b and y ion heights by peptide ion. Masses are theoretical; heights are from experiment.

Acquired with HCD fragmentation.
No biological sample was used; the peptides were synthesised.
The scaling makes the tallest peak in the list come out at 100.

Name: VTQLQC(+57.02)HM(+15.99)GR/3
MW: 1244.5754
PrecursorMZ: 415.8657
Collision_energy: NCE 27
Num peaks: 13
175.12 13 y1+
201.12 30 b2+
232.14 10 y2+
338.64 4 y5++
379.18 13 y3+
402.67 12 y6++
459.21 55 y7++
516.23 17 y4+
523.24 39 y8++
573.76 100 y9++
676.27 26 y5+
804.32 30 y6+
917.41 19 y7+

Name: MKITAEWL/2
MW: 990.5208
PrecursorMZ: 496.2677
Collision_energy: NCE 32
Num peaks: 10
132.10 100 y1+
260.14 25 b2+
273.16 3 b5++
318.18 53 y2+
373.23 20 b3+
474.27 16 b4+
545.31 18 b5+
674.35 69 b6+
732.39 3 y6+
860.43 35 b7+

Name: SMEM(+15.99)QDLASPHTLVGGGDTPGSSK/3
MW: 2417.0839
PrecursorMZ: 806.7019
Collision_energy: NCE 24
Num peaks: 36
147.11 1 y1+
219.08 13 b2+
234.14 1 y2+
348.12 9 b3+
475.25 8 y5+
481.23 1 y11++
495.16 8 b4+
576.30 7 y6+
622.26 1 b11++
623.22 4 b5+
656.83 13 y14++
672.78 2 b12++
691.33 9 y7+
705.35 24 y15++
729.32 4 b13++
738.24 5 b6+
748.35 3 y8+
748.87 37 y16++
778.86 5 b14++
784.39 27 y17++
805.37 5 y9+
807.37 100 b15++
840.93 14 y18++
851.33 4 b7+
862.39 27 y10+
864.39 2 b17++
898.44 20 y19++
922.36 8 b8+
961.46 12 y11+
962.47 22 y20++
1009.40 3 b9+
1035.99 14 y21++
1074.54 5 y12+
1100.51 19 y22++
1175.59 5 y13+
1409.70 2 y15+

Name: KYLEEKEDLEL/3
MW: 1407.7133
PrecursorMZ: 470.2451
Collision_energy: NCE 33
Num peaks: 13
132.10 100 y1+
261.14 2 y2+
292.17 7 b2+
405.25 9 b3+
460.74 3 b7++
518.25 20 b8++
534.29 6 b4+
574.80 6 b9++
639.32 2 b10++
663.33 8 b5+
791.43 3 b6+
920.47 3 b7+
1035.50 4 b8+

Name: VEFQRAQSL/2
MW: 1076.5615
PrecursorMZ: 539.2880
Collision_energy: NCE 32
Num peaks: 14
132.10 10 y1+
219.13 21 y2+
229.12 47 b2+
376.19 2 b3+
425.23 3 y7++
430.22 1 b7++
574.33 14 y5+
660.35 7 b5+
702.39 23 y6+
731.38 6 b6+
849.46 100 y7+
859.44 17 b7+
946.47 4 b8+
978.50 27 y8+

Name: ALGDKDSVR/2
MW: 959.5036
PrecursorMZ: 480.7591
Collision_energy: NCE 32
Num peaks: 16
175.12 22 y1+
185.13 23 b2+
242.15 4 b3+
274.19 2 y2+
302.67 12 y5++
357.18 3 b4+
360.19 8 y6++
361.22 23 y3+
388.70 58 y7++
445.24 47 y8++
476.25 28 y4+
600.30 3 b6+
604.34 34 y5+
719.37 11 y6+
776.39 100 y7+
889.47 4 y8+

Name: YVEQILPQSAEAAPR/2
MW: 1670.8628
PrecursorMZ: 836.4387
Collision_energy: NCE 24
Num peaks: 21
263.14 7 b2+
272.17 5 y2+
343.21 3 y3+
392.18 4 b3+
414.25 2 y4+
463.74 3 y9++
520.24 13 b4+
520.28 2 y10++
543.29 2 y5+
614.33 2 y6+
633.32 23 b5+
640.85 2 y12++
701.36 3 y7+
705.37 3 y13++
746.41 17 b6+
829.42 2 y8+
926.47 100 y9+
1039.55 38 y10+
1152.64 10 y11+
1280.70 4 y12+
1409.74 3 y13+

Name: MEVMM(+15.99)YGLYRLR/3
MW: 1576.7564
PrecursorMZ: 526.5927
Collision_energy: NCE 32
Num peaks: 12
175.12 12 y1+
261.09 60 b2+
288.20 3 y2+
360.16 9 b3+
389.24 7 y6++
470.77 14 y7++
544.29 21 y8++
609.81 59 y9++
659.34 100 y10++
723.87 69 y11++
777.47 3 y6+
940.54 3 y7+

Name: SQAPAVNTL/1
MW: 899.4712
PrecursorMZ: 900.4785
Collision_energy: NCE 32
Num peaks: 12
216.10 56 b2+
233.15 8 y2+
287.14 46 b3+
347.19 9 y3+
384.19 12 b4+
446.26 7 y4+
455.22 31 b5+
517.30 1 y5+
554.29 41 b6+
614.35 100 y6+
685.39 23 y7+
769.38 3 b8+

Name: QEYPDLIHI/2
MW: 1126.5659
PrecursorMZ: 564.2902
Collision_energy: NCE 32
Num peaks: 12
132.10 6 y1+
258.11 25 b2+
269.16 100 y2+
354.21 45 y6++
382.24 11 y3+
421.17 8 b3+
435.74 5 y7++
495.33 9 y4+
498.74 3 b8++
610.36 17 y5+
707.41 58 y6+
870.47 15 y7+

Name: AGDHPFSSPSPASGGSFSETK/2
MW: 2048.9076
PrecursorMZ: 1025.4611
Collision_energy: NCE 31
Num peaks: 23
147.11 17 y1+
248.16 46 y2+
377.20 12 y3+
381.15 100 b4+
464.24 19 y4+
478.20 14 b5+
625.27 20 b6+
712.30 15 b7+
755.36 14 y7+
799.34 26 b8+
812.38 17 y8+
835.39 37 y17++
899.41 11 y9+
903.92 12 y18++
961.43 31 y19++
983.42 21 b10+
1067.50 52 y11+
1151.51 16 b12+
1238.54 10 b13+
1251.59 59 y13+
1338.62 26 y14+
1425.65 17 y15+
1669.77 51 y17+